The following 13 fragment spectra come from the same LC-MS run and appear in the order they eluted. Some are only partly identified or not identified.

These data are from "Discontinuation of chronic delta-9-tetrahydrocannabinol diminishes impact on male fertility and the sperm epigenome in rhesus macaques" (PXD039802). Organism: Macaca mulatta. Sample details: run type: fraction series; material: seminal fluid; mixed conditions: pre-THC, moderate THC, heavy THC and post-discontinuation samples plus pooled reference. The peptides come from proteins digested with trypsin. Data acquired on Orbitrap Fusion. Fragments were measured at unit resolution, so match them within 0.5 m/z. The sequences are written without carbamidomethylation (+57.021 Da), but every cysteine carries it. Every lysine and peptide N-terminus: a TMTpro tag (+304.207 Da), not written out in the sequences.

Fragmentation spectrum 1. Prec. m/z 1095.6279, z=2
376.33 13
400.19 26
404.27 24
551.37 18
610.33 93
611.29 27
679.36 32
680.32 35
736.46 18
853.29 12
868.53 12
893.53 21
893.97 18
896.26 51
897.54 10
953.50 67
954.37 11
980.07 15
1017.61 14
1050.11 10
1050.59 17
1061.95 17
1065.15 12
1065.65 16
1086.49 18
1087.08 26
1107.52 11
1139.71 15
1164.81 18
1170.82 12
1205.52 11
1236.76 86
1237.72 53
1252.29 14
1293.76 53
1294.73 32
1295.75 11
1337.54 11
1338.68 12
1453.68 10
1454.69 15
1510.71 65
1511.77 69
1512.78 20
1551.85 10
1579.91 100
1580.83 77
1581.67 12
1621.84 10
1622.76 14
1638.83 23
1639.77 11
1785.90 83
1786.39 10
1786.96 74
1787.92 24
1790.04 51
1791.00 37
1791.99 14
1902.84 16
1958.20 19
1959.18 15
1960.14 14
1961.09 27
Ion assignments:
mz,ion
400.19,y4
610.33,y6
1139.71,y8
1236.76,y9
1293.76,y10
1453.68,y11
1510.71,y12
1638.83,y13
1785.90,y14
893.53,y14^2
404.27,b1
551.37,b2
679.36,b3
736.46,b4
896.26,b5
953.50,b6
1050.59,b7
1579.91,b9
1790.04,b11
1958.20,b13
1621.84,y13-17
376.33,a1
1551.85,a9
1087.08,p-17^2
611.29,y6 isotope
954.37,b6 isotope
1237.72,y9 isotope
1294.73,y10 isotope
1511.77,y12 isotope
1580.83,b9 isotope
1639.77,y13 isotope
1791.00,b11 isotope
1959.18,b13 isotope
Best candidate: VFQGCGPPKPLPAGR via the M+1 peak (prob. 99%)
Calculated mass: 2188.2436 Da; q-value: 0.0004

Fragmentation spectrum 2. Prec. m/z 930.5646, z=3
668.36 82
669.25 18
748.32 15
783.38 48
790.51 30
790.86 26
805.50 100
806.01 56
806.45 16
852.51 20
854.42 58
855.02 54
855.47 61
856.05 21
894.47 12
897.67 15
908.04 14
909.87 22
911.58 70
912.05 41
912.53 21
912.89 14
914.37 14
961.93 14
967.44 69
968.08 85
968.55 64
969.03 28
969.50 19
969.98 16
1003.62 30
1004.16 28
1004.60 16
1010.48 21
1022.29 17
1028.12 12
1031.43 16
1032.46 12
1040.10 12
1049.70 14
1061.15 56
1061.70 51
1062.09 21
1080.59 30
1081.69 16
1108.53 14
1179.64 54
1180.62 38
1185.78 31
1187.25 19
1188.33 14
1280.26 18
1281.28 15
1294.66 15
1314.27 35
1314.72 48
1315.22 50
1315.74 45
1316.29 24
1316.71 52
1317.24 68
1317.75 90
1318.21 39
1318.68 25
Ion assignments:
mz,ion
668.36,y3
783.38,y4
854.42,y5
967.44,y6
1080.59,y7
1179.64,y8
1294.66,y9
852.51,b2
805.50,b6^2
855.02,b7^2
911.58,b8^2
968.08,b9^2
1003.62,b10^2
1061.15,b11^2
669.25,y3 isotope
1081.69,y7 isotope
1180.62,y8 isotope
Best candidate: DKPLKDVIIADCGK via the M+1 peak (prob. 99%)
Calculated mass: 2787.6675 Da; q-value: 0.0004

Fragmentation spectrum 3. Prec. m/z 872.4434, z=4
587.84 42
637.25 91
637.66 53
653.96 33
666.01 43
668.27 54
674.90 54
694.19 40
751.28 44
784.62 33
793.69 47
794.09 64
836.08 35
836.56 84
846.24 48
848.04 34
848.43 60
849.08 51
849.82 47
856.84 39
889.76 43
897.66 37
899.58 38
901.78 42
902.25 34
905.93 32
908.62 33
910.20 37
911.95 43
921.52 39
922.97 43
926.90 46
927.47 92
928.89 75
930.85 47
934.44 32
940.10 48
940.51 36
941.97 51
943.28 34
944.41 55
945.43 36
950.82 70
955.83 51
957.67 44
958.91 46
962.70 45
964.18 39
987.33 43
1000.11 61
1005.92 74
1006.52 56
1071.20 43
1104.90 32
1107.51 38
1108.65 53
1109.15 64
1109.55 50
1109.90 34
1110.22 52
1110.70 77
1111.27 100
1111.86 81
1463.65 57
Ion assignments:
mz,ion
668.27,y5
944.41,y7
1107.51,y8
1463.65,y12
955.83,b12^2
945.43,y7 isotope
Best candidate: GGKPLIMYSCHGLGGNQYFEYTTQR via the M+1 peak (prob. 95%)
Calculated mass: 3484.7517 Da; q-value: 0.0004

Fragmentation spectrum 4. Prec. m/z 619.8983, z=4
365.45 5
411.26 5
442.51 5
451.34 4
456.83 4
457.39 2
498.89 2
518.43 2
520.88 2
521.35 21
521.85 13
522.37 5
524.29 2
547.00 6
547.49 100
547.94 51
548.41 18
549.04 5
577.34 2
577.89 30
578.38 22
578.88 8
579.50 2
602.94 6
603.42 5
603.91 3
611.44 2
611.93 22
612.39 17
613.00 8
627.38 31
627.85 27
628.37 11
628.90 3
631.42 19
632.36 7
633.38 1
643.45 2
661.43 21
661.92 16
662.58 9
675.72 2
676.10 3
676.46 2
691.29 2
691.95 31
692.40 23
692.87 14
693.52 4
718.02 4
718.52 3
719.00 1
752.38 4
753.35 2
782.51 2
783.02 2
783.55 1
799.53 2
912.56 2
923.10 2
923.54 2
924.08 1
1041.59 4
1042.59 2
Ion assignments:
mz,ion
451.34,y1
547.49,y4^2
611.93,y5^2
661.43,y6^2
718.02,y7^2
631.42,b3
799.53,b5
1041.59,b7
521.35,b7^2
577.89,b8^2
627.38,b9^2
691.95,b10^2
603.42,a3
632.36,b3 isotope
1042.59,b7 isotope
Best candidate: NVIPALELVEPIKK via the M+1 peak (prob. 99%)
Calculated mass: 2474.5658 Da; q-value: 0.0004

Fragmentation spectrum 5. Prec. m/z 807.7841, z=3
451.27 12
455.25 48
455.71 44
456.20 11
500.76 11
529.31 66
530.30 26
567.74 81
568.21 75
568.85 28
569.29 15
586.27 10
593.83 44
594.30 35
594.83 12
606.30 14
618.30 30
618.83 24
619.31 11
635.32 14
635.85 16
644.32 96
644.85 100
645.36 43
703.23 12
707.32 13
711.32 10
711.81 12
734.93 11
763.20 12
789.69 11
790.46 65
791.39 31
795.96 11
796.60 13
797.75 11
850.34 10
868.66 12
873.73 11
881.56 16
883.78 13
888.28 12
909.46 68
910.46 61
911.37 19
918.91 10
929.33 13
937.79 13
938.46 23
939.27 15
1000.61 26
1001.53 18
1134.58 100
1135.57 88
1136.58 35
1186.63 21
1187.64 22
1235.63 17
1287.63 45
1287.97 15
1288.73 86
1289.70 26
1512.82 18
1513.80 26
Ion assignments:
mz,ion
529.31,y5
644.32,y6
909.46,y9
455.25,y9^2
1134.58,y11
567.74,y11^2
1235.63,y12
711.81,y13^2
790.46,b5
1000.61,b7
1186.63,b8
1287.63,b9
1512.82,b11
796.60,b12-18^2
618.30,b3 or y12^2
530.30,y5 isotope
791.39,b5 isotope
1001.53,b7 isotope
1135.57,y11 isotope
Best candidate: LVTTAPLWTPQPPADPGSLR (prob. 90%)
Calculated mass: 2420.3388 Da; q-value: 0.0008; Termini: one end was not made by the enzyme

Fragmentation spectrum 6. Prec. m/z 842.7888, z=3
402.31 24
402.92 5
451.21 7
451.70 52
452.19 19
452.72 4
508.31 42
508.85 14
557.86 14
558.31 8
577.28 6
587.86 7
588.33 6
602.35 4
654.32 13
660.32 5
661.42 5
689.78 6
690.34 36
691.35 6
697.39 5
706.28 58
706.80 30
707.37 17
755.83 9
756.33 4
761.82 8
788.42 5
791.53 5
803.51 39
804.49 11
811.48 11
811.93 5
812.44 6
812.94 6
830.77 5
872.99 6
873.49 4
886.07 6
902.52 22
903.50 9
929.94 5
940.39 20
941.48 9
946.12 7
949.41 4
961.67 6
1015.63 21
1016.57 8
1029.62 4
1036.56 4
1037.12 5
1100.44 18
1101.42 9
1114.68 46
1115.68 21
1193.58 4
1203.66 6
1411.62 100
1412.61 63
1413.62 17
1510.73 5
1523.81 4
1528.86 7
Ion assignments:
mz,ion
940.39,y7
1100.44,y8
1411.62,y11
706.28,y11^2
1510.73,y12
755.83,y12^2
577.28,b4
690.34,b5
803.51,b6
402.31,b6^2
902.52,b7
451.70,b7^2
1015.63,b8
508.31,b8^2
1114.68,b9
557.86,b9^2
697.39,y11-18^2
691.35,b5 isotope
804.49,b6 isotope
903.50,b7 isotope
941.48,y7 isotope
1016.57,b8 isotope
1101.42,y8 isotope
1115.68,b9 isotope
1412.61,y11 isotope
Best candidate: AGGSLLVLVPTLCPLCEEHR via the M+1 peak (prob. 90%)
Calculated mass: 2524.3466 Da; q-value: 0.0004

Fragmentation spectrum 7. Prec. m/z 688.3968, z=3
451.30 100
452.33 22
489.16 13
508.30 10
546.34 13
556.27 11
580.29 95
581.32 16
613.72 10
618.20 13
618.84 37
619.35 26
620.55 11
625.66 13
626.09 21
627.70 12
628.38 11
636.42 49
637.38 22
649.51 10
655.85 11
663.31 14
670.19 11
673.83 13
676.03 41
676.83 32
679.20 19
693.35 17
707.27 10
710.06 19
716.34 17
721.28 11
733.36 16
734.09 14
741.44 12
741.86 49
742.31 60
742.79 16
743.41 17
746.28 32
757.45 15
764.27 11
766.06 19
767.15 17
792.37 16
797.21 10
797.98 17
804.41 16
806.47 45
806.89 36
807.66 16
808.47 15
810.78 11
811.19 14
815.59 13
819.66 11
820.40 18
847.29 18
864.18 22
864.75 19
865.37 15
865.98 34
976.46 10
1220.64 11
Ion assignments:
mz,ion
451.30,y1
580.29,y2
693.35,y3
489.16,b2
636.42,b3
733.36,b4
820.40,b5
546.34,b8^2
742.31,b11^2
806.47,b12^2
618.84,b9-18^2
452.33,y1 isotope
581.32,y2 isotope
637.38,b3 isotope
Best candidate: ALFPSLGTYDLEK via the M+1 peak (prob. 99%)
Calculated mass: 2061.1643 Da; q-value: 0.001

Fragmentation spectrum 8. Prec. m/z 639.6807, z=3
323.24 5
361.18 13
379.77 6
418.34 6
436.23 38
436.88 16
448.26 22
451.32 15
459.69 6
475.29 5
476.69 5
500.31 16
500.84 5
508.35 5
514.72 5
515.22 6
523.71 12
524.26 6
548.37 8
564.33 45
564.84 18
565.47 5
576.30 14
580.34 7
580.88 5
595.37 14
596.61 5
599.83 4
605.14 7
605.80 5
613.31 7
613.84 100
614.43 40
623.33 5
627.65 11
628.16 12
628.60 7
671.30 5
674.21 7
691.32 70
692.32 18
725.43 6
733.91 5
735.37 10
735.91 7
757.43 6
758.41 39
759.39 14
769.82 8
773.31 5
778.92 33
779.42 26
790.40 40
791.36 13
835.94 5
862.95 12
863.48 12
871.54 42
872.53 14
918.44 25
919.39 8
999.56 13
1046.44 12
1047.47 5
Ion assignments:
mz,ion
361.18,y2
448.26,y3
576.30,y4
691.32,y5
790.40,y6
918.44,y7
459.69,y7^2
1046.44,y8
523.71,y8^2
580.34,y9^2
418.34,b1
475.29,b2
758.41,b4
871.54,b5
436.23,b5^2
999.56,b6
500.31,b6^2
564.33,b7^2
613.84,b8^2
735.37,b10^2
778.92,b11^2
862.95,b12-18^2
692.32,y5 isotope
759.39,b4 isotope
791.36,y6 isotope
872.53,b5 isotope
919.39,y7 isotope
1047.47,y8 isotope
Best candidate: LGPWIQQVDQSWR (prob. 99%)
Calculated mass: 1916.0229 Da; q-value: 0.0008; Termini: one end was not made by the enzyme

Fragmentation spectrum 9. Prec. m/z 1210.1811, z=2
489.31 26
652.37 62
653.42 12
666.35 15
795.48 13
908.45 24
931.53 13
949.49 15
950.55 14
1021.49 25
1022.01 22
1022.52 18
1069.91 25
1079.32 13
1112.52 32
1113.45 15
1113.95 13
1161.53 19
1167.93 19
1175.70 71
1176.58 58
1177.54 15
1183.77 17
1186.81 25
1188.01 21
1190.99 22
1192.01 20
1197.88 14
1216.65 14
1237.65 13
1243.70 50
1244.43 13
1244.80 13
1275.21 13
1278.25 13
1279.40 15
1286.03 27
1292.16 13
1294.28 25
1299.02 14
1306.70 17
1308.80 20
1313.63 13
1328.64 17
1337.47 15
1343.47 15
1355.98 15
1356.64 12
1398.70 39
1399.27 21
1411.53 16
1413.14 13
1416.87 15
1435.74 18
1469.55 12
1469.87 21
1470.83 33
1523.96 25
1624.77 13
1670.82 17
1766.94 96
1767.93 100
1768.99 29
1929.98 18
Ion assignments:
mz,ion
666.35,y4
795.48,y5
908.45,y6
1175.70,y9
1306.70,y10
1469.87,y11
1766.94,y14
1929.98,y15
1022.01,y16^2
489.31,b2
652.37,b3
949.49,b6
1112.52,b7
1243.70,b8
931.53,b6-18
653.42,b3 isotope
1113.45,b7 isotope
1176.58,y9 isotope
1767.93,y14 isotope
Best candidate: ALYPSIYMPAVLEGTGK via the M+1 peak (prob. 99%)
Calculated mass: 2417.3526 Da; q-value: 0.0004

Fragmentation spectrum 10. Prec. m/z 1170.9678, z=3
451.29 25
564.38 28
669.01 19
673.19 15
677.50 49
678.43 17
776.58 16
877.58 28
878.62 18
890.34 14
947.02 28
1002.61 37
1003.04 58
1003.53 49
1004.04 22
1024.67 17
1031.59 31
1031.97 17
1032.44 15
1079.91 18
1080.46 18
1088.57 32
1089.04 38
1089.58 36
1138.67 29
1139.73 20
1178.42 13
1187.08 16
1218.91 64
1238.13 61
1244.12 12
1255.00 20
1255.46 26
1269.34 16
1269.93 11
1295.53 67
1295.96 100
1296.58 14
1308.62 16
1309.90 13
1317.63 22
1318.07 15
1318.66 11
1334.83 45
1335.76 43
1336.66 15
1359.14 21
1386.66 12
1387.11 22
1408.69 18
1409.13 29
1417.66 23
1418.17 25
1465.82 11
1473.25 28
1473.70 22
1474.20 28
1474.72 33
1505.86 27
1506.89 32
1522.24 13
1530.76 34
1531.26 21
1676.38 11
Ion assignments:
mz,ion
451.29,y1
564.38,y2
677.50,y3
776.58,y4
877.58,y5
1024.67,y6
1138.67,y7
1334.83,y9
1505.86,y11
890.34,b13^2
947.02,b14^2
1003.53,b15^2
1031.97,b16^2
1089.04,b17^2
1187.08,b19^2
1244.12,b20^2
1317.63,b21^2
1418.17,b23^2
1474.72,b24^2
1530.76,b25^2
1473.25,y24-18^2
1308.62,b21-18^2
1359.14,b22-18^2
1080.46,b17-17^2 or b17-18^2
1408.69,y23^2 or b23-18^2
1522.24,b25-17^2 or b25-18^2
678.43,y3 isotope
878.62,y5 isotope
1139.73,y7 isotope
1335.76,y9 isotope
Best candidate: ENFLHMSVQ[Deamidated]SDDALLGNPVNFTVILK (prob. 45%); EN[Deamidated]FLHMSVQSDDALLGNPVNFTVILK (prob. 35%)

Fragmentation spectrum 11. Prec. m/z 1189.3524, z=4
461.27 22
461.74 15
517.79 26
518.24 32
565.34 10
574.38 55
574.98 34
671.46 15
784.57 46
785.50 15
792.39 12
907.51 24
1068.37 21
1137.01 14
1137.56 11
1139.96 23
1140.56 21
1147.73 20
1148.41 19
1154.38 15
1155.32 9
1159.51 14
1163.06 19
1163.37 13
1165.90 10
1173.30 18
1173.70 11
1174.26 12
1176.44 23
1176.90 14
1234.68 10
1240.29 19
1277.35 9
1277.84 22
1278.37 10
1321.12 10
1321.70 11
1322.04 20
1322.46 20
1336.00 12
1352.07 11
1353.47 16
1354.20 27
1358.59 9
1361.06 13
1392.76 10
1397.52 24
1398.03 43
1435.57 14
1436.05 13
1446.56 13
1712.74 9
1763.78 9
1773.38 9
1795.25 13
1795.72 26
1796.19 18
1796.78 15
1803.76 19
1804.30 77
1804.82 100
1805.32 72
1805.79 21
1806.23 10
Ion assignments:
mz,ion
565.34,y2
792.39,y4
907.51,y5
1804.30,y28^2
1278.37,y30^3
461.27,b2
671.46,b4
784.57,b5
518.24,b7^2
1147.73,b8
574.38,b8^2
1163.06,b18^2
1352.07,b21^2
1773.38,b28^2
1154.38,b18-18^2
785.50,b5 isotope
Best candidate: GVPILHLIPSPFPEVWHTM[Oxidation]DDNEENLDESTIDNLNK via the M+1 peak (prob. 80%)

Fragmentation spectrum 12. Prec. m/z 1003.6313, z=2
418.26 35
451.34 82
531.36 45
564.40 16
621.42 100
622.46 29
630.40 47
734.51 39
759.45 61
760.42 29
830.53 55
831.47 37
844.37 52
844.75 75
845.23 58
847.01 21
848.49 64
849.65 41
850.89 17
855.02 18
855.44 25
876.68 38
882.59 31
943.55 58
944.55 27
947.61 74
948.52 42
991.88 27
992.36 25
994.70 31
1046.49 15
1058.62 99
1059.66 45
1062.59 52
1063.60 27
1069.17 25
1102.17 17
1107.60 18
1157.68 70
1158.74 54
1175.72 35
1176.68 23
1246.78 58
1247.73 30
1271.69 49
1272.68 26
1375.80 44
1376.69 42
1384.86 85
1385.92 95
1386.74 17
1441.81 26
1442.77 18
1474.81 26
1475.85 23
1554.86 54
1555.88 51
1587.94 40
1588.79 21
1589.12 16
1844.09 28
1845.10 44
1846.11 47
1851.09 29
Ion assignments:
mz,ion
451.34,y1
564.40,y2
621.42,y3
734.51,y4
848.49,y5
947.61,y6
1062.59,y7
1175.72,y8
1246.78,y9
1375.80,y10
1474.81,y11
1587.94,y12
418.26,b1
531.36,b2
630.40,b3
759.45,b4
830.53,b5
943.55,b6
1058.62,b7
1157.68,b8
1271.69,b9
1384.86,b10
1441.81,b11
1554.86,b12
622.46,y3 isotope
760.42,b4 isotope
831.47,b5 isotope
849.65,y5 isotope
944.55,b6 isotope
948.52,y6 isotope
1059.66,b7 isotope
1063.60,y7 isotope
1158.74,b8 isotope
1176.68,y8 isotope
1247.73,y9 isotope
1272.68,b9 isotope
1376.69,y10 isotope
1442.77,b11 isotope
1475.85,y11 isotope
1555.88,b12 isotope
1588.79,y12 isotope
Best candidate: LLVEALDVNIGIK via the M+1 peak (prob. 99%)
Calculated mass: 2004.2480 Da; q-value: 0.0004

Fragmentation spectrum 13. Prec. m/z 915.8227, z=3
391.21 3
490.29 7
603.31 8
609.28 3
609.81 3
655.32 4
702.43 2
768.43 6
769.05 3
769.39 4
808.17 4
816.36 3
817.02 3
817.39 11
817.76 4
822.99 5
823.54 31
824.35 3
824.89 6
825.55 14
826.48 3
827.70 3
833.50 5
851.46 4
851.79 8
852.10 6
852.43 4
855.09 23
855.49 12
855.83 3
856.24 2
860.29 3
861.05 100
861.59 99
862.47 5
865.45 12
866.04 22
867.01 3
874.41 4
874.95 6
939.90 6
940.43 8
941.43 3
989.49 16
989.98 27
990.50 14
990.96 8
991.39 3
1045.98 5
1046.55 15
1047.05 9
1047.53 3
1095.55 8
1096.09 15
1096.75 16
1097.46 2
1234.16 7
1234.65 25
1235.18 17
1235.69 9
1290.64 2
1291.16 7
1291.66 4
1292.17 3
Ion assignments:
mz,ion
655.32,y5
768.43,y6
1097.46,y9
824.89,b12^2
940.43,b14^2
989.98,b15^2
1046.55,b16^2
1096.09,b17^2
1234.65,b19^2
865.45,b13-18^2
Best candidate: ITDLIEDLDSQTVMVLVNYIF (prob. 90%)
Calculated mass: 2744.4519 Da; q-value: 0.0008; Termini: one end was not made by the enzyme